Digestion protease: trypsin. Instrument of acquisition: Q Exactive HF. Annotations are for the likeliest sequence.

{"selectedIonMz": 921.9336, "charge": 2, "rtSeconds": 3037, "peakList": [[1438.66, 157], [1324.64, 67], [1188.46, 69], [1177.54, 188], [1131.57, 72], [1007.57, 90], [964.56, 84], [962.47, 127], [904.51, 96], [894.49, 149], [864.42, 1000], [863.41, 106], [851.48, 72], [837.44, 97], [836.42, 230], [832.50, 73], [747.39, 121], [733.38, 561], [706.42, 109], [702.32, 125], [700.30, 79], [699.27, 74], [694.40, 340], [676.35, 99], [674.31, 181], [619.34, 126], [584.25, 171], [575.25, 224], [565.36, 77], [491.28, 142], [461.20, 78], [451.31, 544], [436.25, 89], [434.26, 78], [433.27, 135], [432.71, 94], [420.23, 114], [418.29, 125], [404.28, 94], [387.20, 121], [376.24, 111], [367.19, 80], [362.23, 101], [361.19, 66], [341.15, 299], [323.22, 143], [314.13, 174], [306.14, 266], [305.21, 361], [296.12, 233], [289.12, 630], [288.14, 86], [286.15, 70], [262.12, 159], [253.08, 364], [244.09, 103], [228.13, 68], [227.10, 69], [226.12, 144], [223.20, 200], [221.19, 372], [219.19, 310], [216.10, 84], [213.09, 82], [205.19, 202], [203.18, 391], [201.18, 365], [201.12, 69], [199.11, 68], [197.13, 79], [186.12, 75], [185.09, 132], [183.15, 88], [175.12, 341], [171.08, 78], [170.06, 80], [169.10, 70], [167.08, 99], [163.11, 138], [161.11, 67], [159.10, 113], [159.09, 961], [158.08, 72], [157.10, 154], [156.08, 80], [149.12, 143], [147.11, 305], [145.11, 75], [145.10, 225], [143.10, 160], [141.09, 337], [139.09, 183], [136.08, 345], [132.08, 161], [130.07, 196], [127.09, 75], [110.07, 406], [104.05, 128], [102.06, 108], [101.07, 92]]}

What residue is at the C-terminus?
Residue: threonine (T).

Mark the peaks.
101.07: imm. Q | 102.06: y1-H2O+ | 104.05: imm. M | 159.09: imm. W | 288.14: y2-H2O+ | 296.12: int. PSE-H2O | 306.14: y2+ | 314.13: int. PSE | 361.19: int. FNV | 362.23: b1+ | 387.20: y3-H2O+ | 461.20: int. PSEF | 491.28: b2+ | 575.25: int. PSEFN | 619.34: b3+ | 674.31: int. PSEFNV | 733.38: b4+ | 836.42: a5+ | 864.42: b5+ | 1177.54: b8+ | 1438.66: b10+

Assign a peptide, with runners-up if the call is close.
1. (itraq8)-GEQNMPSEFNVWT: very strong, 99%

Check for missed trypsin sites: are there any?
Zero.

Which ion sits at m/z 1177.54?
m/z 1177.54 is due to b8+, that is, the first 8 residues (GEQNMPSE), charge 1+.

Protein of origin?
Putative filamin-A isoform X4 (C7M84_021889, A0A3R7Q393), residues 524 to 536.

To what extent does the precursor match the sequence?
m/z calculated: 921.9353. Resulting error: -1.9 ppm.